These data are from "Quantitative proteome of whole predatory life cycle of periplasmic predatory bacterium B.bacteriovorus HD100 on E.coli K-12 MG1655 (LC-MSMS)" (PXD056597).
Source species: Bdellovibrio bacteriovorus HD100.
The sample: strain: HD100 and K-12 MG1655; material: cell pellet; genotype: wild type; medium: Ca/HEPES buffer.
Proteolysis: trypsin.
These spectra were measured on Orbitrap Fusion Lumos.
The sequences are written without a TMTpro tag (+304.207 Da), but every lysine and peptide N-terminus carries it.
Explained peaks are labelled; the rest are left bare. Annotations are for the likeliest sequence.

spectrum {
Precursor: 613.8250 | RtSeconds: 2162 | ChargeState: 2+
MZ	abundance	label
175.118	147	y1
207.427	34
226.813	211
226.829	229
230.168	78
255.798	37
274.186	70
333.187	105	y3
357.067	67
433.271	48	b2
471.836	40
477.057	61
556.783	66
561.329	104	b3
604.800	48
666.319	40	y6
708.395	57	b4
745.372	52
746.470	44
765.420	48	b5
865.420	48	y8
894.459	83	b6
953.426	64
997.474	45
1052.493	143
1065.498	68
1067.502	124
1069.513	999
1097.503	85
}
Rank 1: GAQFGESAR, probability 0.99
Modifications: only the fixed ones | Chemical formula: C46[13C]7H84N14[15N]2O17 | Calculated mass: 1225.6376 Da | Intensity explained: 21% | Backbone bonds with an ion: 7 of 8 | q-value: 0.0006 | Protein's organism: Bdellovibrio bacteriovorus | Order taken from the database: S7-A8